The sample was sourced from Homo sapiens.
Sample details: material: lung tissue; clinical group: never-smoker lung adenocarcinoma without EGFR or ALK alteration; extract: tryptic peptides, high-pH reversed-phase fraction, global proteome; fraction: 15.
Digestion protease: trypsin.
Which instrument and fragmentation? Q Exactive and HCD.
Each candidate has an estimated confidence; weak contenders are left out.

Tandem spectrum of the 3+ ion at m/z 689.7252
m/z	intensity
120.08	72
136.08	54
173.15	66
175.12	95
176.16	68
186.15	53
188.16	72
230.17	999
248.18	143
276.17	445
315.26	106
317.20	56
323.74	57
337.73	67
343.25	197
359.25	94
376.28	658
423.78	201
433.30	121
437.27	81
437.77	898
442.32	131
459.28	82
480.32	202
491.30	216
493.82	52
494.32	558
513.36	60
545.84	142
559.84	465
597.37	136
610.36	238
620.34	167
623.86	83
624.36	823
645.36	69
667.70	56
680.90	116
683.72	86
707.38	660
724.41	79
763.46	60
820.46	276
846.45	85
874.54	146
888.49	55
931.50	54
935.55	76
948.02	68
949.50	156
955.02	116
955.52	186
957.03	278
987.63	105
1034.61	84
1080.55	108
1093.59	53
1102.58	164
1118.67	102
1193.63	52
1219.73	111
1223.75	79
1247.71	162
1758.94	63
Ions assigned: y(1) 376.28, y(2) 491.30, y(3) 620.34, y(4) 707.38, y(5) 820.46, y(6) 949.50, y(7) 1080.55, y(8) 1193.63, b(1) 317.20, b(2)++ 337.73, b(4) 874.54, b(4)++ 437.77, b(5) 987.63, b(5)++ 494.32, b(6) 1118.67, b(6)++ 559.84, b(7) 1247.71, b(7)++ 624.36, b(8)++ 680.90, b(9)++ 724.41, b(11)++ 846.45, y(6)-H2O 931.50, p-H2O+++ 683.72, tag ion 230.17
Peptide call: (+229.16)-SK(+229.16)AELMEISEDK(+229.16) - 99%
Modified residues: a TMT 6/10/11-plex tag on the N-terminus, a TMT 6/10/11-plex tag on K2 and a TMT 6/10/11-plex tag on K12
Precursor error: -0.0 ppm
Cleavages seen: 10 of 11
Protein's organism: Homo sapiens